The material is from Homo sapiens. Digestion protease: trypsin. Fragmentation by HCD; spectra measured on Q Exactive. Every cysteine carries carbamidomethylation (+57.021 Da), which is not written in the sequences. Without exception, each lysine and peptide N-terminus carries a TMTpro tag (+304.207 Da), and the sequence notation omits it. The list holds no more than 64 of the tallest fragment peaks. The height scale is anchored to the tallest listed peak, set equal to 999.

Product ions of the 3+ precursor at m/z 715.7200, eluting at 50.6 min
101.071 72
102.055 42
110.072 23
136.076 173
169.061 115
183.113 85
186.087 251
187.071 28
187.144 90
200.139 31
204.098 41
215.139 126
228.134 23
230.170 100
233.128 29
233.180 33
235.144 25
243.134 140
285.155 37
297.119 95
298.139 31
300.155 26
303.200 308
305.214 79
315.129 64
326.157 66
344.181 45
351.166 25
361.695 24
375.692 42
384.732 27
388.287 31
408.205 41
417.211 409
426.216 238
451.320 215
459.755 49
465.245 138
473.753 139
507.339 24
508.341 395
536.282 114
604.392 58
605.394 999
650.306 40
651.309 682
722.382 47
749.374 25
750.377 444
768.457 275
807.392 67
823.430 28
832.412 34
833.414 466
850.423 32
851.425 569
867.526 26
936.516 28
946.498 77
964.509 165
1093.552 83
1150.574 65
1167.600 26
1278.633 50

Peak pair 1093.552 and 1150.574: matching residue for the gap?
For a gap of 57.022, the match is glycine (G), with residue mass 57.021.

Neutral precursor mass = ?
The calculation (m/z − 1.00728) × 3 returns 2144.138 Da.

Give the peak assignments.
451.320 → y1
508.341 → y2
605.394 → y3
303.200 → y3^2+
768.457 → y4
384.732 → y4^2+
867.526 → y5
465.245 → b1
536.282 → b2
651.309 → b3
750.377 → b4
851.425 → b5
964.509 → b6
1093.552 → b7
1150.574 → b8
1278.633 → b9
833.414 → b5-18
946.498 → b6-18
722.382 → a4
823.430 → a5
936.516 → a6
186.087 → GQ internal
187.071 → AD internal
187.144 → TL-28 internal
200.139 → QV-28 internal
215.139 → TL internal
228.134 → QV internal
243.134 → LE internal
285.155 → GQV internal
297.119 → EGQ-18 internal
300.155 → LEG internal
315.129 → EGQ internal
344.181 → TLE internal
417.211 → VYPG internal
101.071 → immonium Q
102.055 → immonium E
136.076 → immonium Y
305.214 → cleaved tag

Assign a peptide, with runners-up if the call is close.
CADVTLEGQVYPGK
Estimated confidence: 99%

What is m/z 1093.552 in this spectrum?
Assignment for m/z 1093.552: b7, i.e. the first 7 residues (CADVTLE), charge 1+.